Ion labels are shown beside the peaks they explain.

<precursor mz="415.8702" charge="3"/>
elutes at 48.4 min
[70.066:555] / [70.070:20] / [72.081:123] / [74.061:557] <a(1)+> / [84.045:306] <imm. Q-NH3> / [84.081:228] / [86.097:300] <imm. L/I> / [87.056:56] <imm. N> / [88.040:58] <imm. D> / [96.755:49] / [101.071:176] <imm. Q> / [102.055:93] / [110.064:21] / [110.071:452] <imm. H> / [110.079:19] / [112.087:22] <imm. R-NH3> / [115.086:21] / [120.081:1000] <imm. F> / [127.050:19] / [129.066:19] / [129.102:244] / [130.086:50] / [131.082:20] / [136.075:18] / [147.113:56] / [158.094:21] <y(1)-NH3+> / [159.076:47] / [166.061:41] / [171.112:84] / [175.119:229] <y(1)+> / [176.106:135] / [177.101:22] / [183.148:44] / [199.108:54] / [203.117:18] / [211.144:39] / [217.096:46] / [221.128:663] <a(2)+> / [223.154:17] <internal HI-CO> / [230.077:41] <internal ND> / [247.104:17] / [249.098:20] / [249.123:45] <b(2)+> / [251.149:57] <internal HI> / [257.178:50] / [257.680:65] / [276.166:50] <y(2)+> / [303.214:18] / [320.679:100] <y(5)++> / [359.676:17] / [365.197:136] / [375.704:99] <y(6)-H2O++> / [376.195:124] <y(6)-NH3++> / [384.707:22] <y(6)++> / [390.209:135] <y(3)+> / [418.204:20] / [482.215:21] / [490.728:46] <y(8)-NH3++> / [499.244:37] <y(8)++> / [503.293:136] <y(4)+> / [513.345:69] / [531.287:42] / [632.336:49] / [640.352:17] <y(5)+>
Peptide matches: {"TFNDQHINTR": 0.99}
Theoretical neutral mass: 1244.5898 Da | Share of listed intensity explained: 65% | Bond coverage: 7 of 9 | Order not shown by the fragments: T1-F2, N3-D4

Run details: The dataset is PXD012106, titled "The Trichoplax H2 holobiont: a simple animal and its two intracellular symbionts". Species of origin: Trichoplax sp. H2. Recorded for this sample: material: whole animals. For digestion, trypsin was used. The fragmentation method was HCD, and the measurements were made on Q Exactive.